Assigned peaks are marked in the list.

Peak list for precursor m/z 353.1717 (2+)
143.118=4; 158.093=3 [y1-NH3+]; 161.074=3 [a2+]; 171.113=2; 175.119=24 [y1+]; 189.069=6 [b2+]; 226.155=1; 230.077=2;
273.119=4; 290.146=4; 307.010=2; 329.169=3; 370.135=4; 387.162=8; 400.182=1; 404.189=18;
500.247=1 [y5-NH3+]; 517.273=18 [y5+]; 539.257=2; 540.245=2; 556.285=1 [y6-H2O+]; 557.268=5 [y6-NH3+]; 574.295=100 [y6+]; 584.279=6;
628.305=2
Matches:
  MGASSPR - good, 90%
Modifications: none
Molecular formula: C27H48N10O10S
Mass error: +1.8 ppm
Explained intensity: 72%
Backbone bonds with an ion: 3 of 6
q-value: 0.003
Organism: Homo sapiens
Measured neutral mass: 704.329 Da

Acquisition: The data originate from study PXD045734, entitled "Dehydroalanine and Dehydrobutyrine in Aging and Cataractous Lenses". Species: Homo sapiens. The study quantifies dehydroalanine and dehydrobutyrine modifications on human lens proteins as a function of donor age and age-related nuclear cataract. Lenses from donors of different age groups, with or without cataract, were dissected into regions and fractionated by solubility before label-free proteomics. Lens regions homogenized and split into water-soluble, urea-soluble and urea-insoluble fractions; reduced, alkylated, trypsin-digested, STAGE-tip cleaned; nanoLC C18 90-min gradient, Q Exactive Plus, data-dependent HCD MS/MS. Experimental condition: material: lens fiber cells; extract: urea-insoluble fraction. Proteins were digested with trypsin. Fragmented by HCD.